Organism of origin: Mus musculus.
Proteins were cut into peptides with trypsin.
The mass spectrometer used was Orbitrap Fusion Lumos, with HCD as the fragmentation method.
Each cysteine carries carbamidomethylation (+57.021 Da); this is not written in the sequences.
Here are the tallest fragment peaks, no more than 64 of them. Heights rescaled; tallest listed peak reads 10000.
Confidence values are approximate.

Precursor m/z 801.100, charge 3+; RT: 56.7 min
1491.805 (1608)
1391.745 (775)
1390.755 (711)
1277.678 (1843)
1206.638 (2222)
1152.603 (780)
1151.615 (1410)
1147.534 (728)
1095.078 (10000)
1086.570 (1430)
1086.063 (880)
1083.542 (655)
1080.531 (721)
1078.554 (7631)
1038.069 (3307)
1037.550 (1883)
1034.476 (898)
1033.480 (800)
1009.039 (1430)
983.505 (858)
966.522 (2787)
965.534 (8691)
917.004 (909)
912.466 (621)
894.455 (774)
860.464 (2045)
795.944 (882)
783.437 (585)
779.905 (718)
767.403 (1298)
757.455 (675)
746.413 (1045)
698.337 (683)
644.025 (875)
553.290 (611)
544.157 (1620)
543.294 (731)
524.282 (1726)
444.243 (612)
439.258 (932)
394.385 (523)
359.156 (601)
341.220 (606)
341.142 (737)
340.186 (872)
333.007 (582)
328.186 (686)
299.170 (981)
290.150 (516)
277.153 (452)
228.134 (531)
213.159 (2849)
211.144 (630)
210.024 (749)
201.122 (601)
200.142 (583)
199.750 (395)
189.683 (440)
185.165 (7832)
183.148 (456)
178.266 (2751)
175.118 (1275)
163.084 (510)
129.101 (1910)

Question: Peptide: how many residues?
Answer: Residue count: 22.

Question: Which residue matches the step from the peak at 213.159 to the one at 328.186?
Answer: Observed difference: 115.027. Matching residue: aspartate (D). Residue mass: 115.027.

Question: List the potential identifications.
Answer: VLDGSPIEVTLAKPVDKDSYVR
Reliability: confident

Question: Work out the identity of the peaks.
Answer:
175.118 y(1)
524.282 y(4)
767.403 y(6)
1078.554 y(9)
1206.638 y(10)
1277.678 y(11)
1390.755 y(12)
1491.805 y(13)
746.413 y(13)++
795.944 y(14)++
860.464 y(15)++
917.004 y(16)++
965.534 y(17)++
1009.039 y(18)++
1037.550 y(19)++
1095.078 y(20)++
1151.615 y(21)++
213.159 b(2)
328.186 b(3)
1086.063 y(20)-H2O++
1086.570 y(20)-NH3++
185.165 a(2)
183.148 int(PI-CO)
201.122 int(VT)
211.144 int(PI)
340.186 int(PIE)
359.156 int(DKD)

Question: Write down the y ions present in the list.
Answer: y1, y4, y6, y9, y10, y11, y12, y13, y14, y15, y16, y17, y18, y19, y20 and y21.

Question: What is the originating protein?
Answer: APOBEC1 complementation factor (A1cf, Q5YD48), residues 290 to 311.

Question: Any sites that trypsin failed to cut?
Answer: The number of missed sites is 1: after K17.

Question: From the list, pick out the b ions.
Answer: b2 and b3.